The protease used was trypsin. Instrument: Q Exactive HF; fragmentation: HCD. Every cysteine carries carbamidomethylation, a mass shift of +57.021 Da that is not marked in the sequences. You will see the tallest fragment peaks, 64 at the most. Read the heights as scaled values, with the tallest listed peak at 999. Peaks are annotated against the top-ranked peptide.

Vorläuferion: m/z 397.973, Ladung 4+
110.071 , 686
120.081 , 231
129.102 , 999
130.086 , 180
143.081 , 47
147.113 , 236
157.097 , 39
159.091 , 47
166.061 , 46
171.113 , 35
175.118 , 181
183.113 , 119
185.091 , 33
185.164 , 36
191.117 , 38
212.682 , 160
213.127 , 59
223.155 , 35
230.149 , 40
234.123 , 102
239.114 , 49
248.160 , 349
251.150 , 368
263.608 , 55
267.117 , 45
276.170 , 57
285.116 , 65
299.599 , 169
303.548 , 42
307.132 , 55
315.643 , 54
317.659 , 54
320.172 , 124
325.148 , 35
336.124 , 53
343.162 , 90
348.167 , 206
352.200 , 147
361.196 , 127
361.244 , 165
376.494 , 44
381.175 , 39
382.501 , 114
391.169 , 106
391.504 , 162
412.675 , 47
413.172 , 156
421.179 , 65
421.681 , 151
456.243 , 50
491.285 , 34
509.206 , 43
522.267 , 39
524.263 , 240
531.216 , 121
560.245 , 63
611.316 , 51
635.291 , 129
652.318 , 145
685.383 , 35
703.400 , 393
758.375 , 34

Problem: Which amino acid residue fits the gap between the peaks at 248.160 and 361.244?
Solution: The gap is 113.084, which matches leucine or isoleucine (L/I), residue mass 113.084.

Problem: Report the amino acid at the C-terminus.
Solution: K, that is, lysine.

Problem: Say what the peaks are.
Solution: y1-H2O (129.102), imm H (110.071), y7 (703.400), b2 (251.150), y2 (248.160), y1 (147.113), imm F (120.081), y1-NH3 (130.086), y3 (361.244), b3 (352.200), internal-PSSA (343.162), b6 (611.316), internal-PSSAI (456.243), y2-H2O (230.149), b5-H2O (522.267), a2 (223.155), y7-H2O (685.383), b7 (758.375)

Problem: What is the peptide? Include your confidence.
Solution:
#1 LHTTSAFKPSSAITK: very strong

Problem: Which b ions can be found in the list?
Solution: b2, b3, b6 and b7.

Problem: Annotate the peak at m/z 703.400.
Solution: At m/z 703.400: y7, corresponding to the last 7 residues (PSSAITK), charge 1+.